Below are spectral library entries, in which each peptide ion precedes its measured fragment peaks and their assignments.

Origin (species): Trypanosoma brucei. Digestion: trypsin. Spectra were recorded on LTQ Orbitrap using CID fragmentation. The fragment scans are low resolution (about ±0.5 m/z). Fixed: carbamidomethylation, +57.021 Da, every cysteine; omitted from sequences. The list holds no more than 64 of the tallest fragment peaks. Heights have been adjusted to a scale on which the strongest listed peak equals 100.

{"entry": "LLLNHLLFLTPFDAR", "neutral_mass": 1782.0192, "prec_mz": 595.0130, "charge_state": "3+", "msms": [[226.9, 6], [246.1, 24, "y2"], [303.2, 20, "y5^2+"], [315.3, 10], [351.5, 8], [353.8, 10, "y6^2+"], [365.3, 6], [384.3, 8], [401.3, 5], [474.7, 14], [475.5, 5], [476.6, 6], [482.7, 8], [483.6, 7], [504.0, 9], [506.4, 5], [508.3, 10, "y4"], [511.0, 6], [512.4, 6], [519.6, 6], [525.5, 8], [533.4, 19], [534.9, 8], [537.3, 8], [539.6, 15, "b9^2+"], [548.8, 6], [549.6, 12], [550.6, 9], [551.8, 7], [555.2, 5], [556.4, 5], [558.6, 6], [559.5, 11], [560.3, 7], [566.3, 7], [567.3, 9], [571.2, 6], [573.8, 8], [576.2, 41], [577.3, 100], [578.4, 29], [579.3, 6], [580.0, 7], [581.2, 65, "b10-18^2+"], [583.1, 6], [584.1, 9], [585.7, 13], [586.9, 13], [605.6, 11, "y5"], [706.5, 17, "y6"], [761.1, 47], [770.6, 7], [771.9, 7], [798.0, 8], [799.4, 6], [804.9, 8], [817.7, 9, "b7"], [964.6, 8, "b8"], [1047.5, 5], [1065.8, 17], [1066.7, 9], [1077.6, 9, "b9"], [1078.4, 7, "b9 isotope"], [1178.8, 11, "b10"]]}
Est. probability: 99%

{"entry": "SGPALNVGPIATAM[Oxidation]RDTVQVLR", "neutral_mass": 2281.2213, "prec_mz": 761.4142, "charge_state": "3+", "msms": [[313.0, 2], [398.3, 2], [408.2, 3], [426.4, 6, "b5"], [522.2, 2], [523.2, 4], [540.4, 2], [603.3, 1], [604.4, 4], [621.6, 3, "b7-18"], [622.4, 14, "b7-17"], [633.4, 1], [639.3, 8, "b7"], [653.3, 2], [661.0, 2], [667.5, 1], [678.6, 1], [688.3, 1], [689.1, 2, "y12^2+"], [692.4, 2], [696.5, 3, "b8"], [698.6, 2], [713.6, 38, "y20^3+"], [714.6, 6], [715.7, 2], [716.5, 2], [723.2, 10], [724.1, 3], [725.4, 2], [728.5, 2], [729.4, 2], [730.3, 1], [732.8, 2], [738.3, 1], [740.0, 4], [740.8, 3], [741.5, 1], [742.6, 6], [743.5, 8], [746.0, 3], [748.9, 1], [750.0, 2], [751.4, 3], [752.3, 5], [790.5, 4], [794.1, 14, "y14^2+"], [794.7, 1], [813.7, 2], [822.7, 92, "y15^2+"], [833.7, 1], [840.2, 1], [872.2, 30, "y16^2+"], [904.2, 9], [905.1, 1], [906.1, 1], [910.8, 2], [920.3, 3], [921.1, 2], [929.2, 100, "y17^2+"], [943.0, 2], [953.8, 2], [985.8, 27, "y18^2+"], [1021.4, 5, "y19^2+"], [1069.8, 1]]}
Est. probability: 99%

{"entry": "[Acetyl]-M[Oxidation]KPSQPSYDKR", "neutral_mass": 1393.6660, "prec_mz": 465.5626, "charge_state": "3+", "msms": [[152.2, 14], [175.0, 8, "y1"], [224.2, 12], [254.1, 12], [280.9, 11], [303.3, 20, "y2"], [318.2, 8, "b2"], [351.0, 7], [374.7, 9], [381.0, 6], [383.4, 17, "y6^2+"], [384.1, 20], [403.1, 13], [406.2, 11], [423.3, 9], [434.3, 9], [437.2, 9], [438.9, 7], [440.1, 8], [442.0, 9], [442.7, 9], [444.4, 95], [445.1, 55], [448.4, 100], [449.3, 6], [450.3, 26], [451.1, 10], [451.7, 11], [454.0, 16], [456.6, 27], [458.3, 17], [459.1, 17], [460.1, 8], [480.7, 14], [490.6, 6, "y8^2+"], [491.3, 6], [514.3, 9], [515.3, 7], [520.4, 11], [523.3, 6], [528.5, 6], [531.3, 17], [539.7, 73, "y9^2+"], [540.6, 9], [544.5, 7], [547.2, 6], [548.5, 7], [558.7, 11], [563.6, 6], [566.9, 11], [569.6, 11], [576.6, 12], [585.6, 9], [595.4, 15], [602.8, 6], [603.5, 45, "y10^2+"], [604.4, 12], [613.3, 9], [668.6, 9], [678.1, 9], [765.8, 21], [766.6, 12], [774.9, 8], [775.6, 9]]}
Est. probability: 98%